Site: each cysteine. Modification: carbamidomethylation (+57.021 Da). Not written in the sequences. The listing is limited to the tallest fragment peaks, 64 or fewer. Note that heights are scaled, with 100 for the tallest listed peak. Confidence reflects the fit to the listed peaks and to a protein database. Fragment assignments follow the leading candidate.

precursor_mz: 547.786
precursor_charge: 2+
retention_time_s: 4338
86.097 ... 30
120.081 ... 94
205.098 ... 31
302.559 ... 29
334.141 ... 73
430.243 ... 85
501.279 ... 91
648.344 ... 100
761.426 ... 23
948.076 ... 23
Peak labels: y4 = 430.243, y5 +A = 501.279, y6 +F = 648.344, y7 +L = 761.426, b2 +FG = 205.098, b3 +E = 334.141, imm. L/I = 86.097, imm. F = 120.081
Putative peptide: FGELFAPGTR - 99%
Chemical formula: C51H75N13O14 | Calculated mass: 1093.5556 Da | Bond coverage: 5 of 9 | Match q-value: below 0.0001 | Observed mass: 1093.557 Da | Order taken from the database: F1-G2, P7-R10

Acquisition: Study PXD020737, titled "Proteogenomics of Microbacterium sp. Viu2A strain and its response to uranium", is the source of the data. The specimen is from Microbacterium sp. The sample: strain: Viu2A. Proteolysis was carried out with trypsin. MS used: Q Exactive HF.